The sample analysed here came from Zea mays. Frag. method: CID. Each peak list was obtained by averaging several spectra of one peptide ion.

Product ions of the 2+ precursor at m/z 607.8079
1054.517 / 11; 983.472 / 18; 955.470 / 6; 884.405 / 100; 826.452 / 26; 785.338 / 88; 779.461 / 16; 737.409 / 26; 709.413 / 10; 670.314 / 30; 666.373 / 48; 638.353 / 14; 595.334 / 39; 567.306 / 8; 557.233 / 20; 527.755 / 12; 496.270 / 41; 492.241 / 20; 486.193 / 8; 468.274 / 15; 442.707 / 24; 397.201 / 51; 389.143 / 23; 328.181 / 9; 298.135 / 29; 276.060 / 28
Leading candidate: DC(cam)LPALDVVAAA
Confidence: 0.99
Also possible: none
PTMs: carbamidomethylation on C2 | Formula: C52H87N13O18S | Matched intensity: 69% | Residues the ladder does not order: D1-C2
Assignments: 884.41 [b8], 785.34 [b7], 397.20 [internal PALD], 496.27 [internal PALDV], 595.33 [internal PALDVV], 670.31 [b6], 276.06 [b2], 826.45 [y9], 389.14 [b3], 557.23 [b5], 983.47 [b9], 1054.52 [b10], 328.18 [internal LDV], 486.19 [b4], 955.47 [a9]